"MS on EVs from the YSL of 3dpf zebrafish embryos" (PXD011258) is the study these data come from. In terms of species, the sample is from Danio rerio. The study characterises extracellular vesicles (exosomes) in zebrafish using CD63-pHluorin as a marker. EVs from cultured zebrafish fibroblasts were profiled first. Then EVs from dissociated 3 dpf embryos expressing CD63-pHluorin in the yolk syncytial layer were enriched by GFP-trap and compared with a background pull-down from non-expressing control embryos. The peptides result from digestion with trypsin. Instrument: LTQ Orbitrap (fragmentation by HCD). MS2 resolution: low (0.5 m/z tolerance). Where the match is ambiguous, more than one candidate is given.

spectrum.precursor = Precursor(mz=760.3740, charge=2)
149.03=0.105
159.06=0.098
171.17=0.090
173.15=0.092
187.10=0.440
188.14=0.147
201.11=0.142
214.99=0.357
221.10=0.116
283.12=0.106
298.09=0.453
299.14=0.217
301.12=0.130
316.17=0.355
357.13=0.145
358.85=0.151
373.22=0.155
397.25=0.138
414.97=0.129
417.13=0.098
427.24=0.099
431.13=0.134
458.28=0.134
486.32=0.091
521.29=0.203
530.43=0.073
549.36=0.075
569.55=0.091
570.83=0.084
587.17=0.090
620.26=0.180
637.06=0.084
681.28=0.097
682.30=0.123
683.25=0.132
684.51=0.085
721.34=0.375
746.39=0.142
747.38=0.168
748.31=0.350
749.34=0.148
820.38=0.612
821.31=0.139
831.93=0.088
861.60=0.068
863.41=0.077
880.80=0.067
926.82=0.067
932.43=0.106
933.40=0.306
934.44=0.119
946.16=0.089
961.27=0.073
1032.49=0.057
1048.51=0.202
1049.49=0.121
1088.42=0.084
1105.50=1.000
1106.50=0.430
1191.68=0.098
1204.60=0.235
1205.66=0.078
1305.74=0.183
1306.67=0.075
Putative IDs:
1) DVTVGDIVTVGEC(cam)R (prob. 99%)
Modified residues: carbamidomethylation on C13
Formula: C62H106N18O24S
Monoisotopic mass: 1518.7348 Da
Precursor mass error: -0.9 ppm
Explained intensity: 57%
Bonds covered: 9 of 13
Protein's organism: Danio rerio
Measured neutral mass: 1518.733 Da
Order taken from the database: D1-V2, G11-R14
What each peak is:
y4 521.29
y5 620.26
y6 721.34
y7 820.38
y8 933.40
y9 1048.51
y10 1105.50
y11 1204.60
y12 1305.74
b2 214.99
b3 316.17
b6 587.17
b3-18 298.09
b4-18 397.25
b7-18 682.30
a2 187.10
y7+i 821.31
y8+i 934.44
y9+i 1049.49
y10+i 1106.50
y11+i 1205.66
y12+i 1306.67